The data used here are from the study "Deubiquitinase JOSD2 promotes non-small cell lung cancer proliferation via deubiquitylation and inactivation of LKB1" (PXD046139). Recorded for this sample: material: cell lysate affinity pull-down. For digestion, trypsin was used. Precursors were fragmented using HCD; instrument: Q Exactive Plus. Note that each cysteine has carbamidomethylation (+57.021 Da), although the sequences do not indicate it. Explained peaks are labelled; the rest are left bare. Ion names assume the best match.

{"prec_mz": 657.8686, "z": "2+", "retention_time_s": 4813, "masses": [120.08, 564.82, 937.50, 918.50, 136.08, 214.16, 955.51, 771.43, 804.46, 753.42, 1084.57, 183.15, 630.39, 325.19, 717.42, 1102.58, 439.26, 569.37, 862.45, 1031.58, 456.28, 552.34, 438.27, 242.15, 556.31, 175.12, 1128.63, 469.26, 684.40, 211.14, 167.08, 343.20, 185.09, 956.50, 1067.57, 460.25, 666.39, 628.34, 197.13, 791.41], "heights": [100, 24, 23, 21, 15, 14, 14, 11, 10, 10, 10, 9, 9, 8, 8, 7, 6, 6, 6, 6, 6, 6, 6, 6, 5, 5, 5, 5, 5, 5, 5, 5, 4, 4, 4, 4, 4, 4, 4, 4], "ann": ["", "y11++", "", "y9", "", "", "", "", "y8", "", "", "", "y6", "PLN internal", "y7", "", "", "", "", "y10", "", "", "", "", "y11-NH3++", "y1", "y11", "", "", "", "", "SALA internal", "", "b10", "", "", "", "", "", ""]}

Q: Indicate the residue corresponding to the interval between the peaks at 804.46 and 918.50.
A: The separation is 114.04, consistent with asparagine (N) at residue mass 114.04.

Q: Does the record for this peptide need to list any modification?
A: No modifications to list.

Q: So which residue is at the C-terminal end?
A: Residue: arginine (R).

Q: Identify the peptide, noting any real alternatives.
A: VSPLNSSSALALR
Probability: 90%